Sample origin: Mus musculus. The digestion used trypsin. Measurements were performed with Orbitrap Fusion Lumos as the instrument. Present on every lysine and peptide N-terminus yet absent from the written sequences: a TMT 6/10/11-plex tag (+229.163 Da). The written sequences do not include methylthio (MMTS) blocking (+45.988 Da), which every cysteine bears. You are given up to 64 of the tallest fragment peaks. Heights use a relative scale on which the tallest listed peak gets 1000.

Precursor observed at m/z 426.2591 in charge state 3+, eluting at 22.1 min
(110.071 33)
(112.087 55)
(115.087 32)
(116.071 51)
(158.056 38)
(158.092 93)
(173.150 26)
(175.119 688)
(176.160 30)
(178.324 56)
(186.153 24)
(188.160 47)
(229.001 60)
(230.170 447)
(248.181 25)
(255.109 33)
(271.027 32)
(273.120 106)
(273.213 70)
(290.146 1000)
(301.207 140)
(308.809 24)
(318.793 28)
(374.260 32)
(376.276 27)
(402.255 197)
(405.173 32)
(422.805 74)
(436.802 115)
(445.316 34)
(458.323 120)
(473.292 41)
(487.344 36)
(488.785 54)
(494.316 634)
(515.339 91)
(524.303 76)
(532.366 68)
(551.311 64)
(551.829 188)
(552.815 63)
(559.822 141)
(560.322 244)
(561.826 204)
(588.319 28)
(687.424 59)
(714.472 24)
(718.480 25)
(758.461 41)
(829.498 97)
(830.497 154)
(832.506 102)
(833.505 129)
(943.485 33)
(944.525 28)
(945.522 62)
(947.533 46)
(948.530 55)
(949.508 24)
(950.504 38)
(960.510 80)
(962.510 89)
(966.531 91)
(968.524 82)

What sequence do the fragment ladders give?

The precursor is at m/z 426.2591, its charge is 3+, and its neutral mass is 1275.755 Da.

With water plus a proton (19.018) as the starting point, the y ladder from the C-terminus reads:
y1 175.119: +156.101 = R
y2 290.146: +115.027 = D
y3 405.173: +115.027 = D
Between the last y ion and the whole peptide (MH+): 871.59 = a gap of unknown composition

Stepping through the b ions from the N-terminus, beginning from a proton (1.007):
b1 301.207: +300.200 = A with the terminal +229.16
b2 402.255: +101.048 = T
b3 515.339: +113.084 = L/I

b 515.339 plus y 405.173 differs from the neutral mass plus two protons by 357.26 = K(+229.16)

The matched peptide reads ATLKDDR and has a calculated mass of 1275.755 Da. The masses do not tell L from I, so that choice is not read from the ladders.

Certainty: near certain
Labelled peaks: 175.12 = y1; 290.15 = y2; 405.17 = y3; 488.79 = y6²⁺; 301.21 = b1; 402.26 = b2; 515.34 = b3; 436.80 = b4²⁺; 494.32 = b5²⁺; 551.83 = b6²⁺; 158.09 = y1-NH3; 273.12 = y2-NH3; 273.21 = a1; 374.26 = a2; 487.34 = a3; 473.29 = internal-KD; 588.32 = internal-KDD; 687.42 = internal-TLKD; 112.09 = imm(R-NH3); 230.17 = cleaved tag